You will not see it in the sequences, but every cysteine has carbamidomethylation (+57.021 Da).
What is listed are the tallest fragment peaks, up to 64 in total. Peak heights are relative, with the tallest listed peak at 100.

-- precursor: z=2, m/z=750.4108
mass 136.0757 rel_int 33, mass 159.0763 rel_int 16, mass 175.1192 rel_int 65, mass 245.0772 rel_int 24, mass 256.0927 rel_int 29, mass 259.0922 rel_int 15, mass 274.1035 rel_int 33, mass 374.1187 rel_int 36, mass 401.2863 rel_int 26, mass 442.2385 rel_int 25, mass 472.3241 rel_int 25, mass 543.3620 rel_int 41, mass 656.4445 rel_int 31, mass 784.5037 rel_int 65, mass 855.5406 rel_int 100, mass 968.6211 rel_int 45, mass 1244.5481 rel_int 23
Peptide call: ASDEELAQLAALIR - 0.99
Monoisotopic mass: 1498.7991 Da
Bond coverage: 10 of 13
Neutral mass: 1498.807 Da
Peak annotations: [(855.54, "y8"), (175.12, "y1"), (784.50, "y7"), (968.62, "y9"), (543.36, "y5"), (374.12, "DEE internal"), (274.10, "b3"), (656.44, "y6"), (256.09, "b3-H2O"), (401.29, "y3"), (472.32, "y4"), (245.08, "DE internal"), (159.08, "b2"), (259.09, "EE internal")]

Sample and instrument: Protease used: trypsin. Instrument of acquisition: Q Exactive.